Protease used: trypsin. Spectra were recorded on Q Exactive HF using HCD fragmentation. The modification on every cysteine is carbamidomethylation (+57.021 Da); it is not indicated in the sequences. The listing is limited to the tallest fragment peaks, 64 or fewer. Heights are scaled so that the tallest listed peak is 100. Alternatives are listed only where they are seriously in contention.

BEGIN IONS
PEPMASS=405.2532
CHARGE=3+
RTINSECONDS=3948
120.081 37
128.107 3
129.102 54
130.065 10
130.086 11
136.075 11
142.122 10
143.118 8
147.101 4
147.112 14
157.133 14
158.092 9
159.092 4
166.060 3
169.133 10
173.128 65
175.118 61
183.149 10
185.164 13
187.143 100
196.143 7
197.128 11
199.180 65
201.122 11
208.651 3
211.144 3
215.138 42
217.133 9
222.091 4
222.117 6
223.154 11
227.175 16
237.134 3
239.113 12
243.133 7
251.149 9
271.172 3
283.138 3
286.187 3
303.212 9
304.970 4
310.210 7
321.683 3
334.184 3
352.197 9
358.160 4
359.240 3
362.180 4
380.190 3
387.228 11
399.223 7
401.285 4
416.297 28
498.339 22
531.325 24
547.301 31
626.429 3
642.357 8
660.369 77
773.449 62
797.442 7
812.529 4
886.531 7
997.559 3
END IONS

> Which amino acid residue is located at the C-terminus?
R, that is, arginine.

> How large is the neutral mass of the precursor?
From (m/z − 1.00728) × 3 we get 1212.738 Da.

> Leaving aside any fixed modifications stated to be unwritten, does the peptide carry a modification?
Negative.

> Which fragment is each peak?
{"175.118": "y1 +R", "303.212": "y2 +K", "416.297": "y3 +L", "208.651": "y3^2+", "531.325": "y4 +D", "660.369": "y5 +E", "773.449": "y6 +I", "387.228": "y6^2+", "886.531": "y7 +L", "227.175": "b2 +LL", "158.092": "y1-NH3", "286.187": "y2-NH3", "642.357": "y5-H2O", "321.683": "y5-H2O^2+", "310.210": "b3-H2O", "199.180": "a2", "358.160": "internal-IED"}

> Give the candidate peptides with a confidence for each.
LLTLIEDLKR (very strong)
Likely also present: ALELHPFSVKPLLR [z=4] - y3 401.285, y4 498.339, y5 626.429, y7 812.529